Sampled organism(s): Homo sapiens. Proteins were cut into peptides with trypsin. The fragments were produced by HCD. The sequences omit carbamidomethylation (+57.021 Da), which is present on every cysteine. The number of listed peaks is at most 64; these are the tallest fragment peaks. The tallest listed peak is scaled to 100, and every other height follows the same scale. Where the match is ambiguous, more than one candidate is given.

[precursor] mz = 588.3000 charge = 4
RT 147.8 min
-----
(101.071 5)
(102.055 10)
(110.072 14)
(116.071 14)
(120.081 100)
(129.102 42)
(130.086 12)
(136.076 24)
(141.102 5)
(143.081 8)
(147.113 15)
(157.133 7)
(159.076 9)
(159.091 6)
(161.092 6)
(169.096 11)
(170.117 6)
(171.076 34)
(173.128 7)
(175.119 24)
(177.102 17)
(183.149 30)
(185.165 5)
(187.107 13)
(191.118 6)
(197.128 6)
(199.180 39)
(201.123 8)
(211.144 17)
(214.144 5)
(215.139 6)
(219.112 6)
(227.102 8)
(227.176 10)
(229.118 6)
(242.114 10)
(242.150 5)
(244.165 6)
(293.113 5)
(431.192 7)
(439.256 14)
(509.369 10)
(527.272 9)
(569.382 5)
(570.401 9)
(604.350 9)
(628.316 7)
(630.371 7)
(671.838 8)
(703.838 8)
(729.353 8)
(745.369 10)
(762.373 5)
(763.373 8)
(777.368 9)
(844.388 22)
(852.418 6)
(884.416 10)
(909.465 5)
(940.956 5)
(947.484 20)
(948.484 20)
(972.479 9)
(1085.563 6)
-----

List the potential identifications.
1. STAPLLDVFSSM[Oxidation]LKDTTSQHR: 99%

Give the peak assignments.
* 120.081 = imm F
* 171.076 = b(2)-H2O
* 175.119 = y(1)
* 844.388 = y(7)
* 439.256 = internal PLLD
* 110.072 = imm H
* 884.416 = y(15)++
* 242.114 = b(3)-H2O
* 745.369 = y(13)-CH4SO++
* 972.479 = y(8)
* 527.272 = y(4)
* 777.368 = y(13)++
* 703.838 = y(12)++
* 729.353 = y(6)
* 671.838 = y(12)-CH4SO++
* 628.316 = y(5)
* 852.418 = y(15)-CH4SO++
* 1085.563 = y(9)
* 161.092 = a(2)
* 940.956 = y(16)++
* 101.071 = imm Q

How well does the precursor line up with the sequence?
Theoretical m/z 588.2981; mass error +3.2 ppm.

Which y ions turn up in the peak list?
y1, y4, y5, y6, y7, y8, y9, y12, y13, y15 and y16.

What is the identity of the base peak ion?
The ion imm F gives the peak at m/z 120.081; it corresponds to the immonium ion of phenylalanine.

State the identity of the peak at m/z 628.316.
The signal at m/z 628.316 is annotated y(5): the last 5 residues (TSQHR), charge 1+.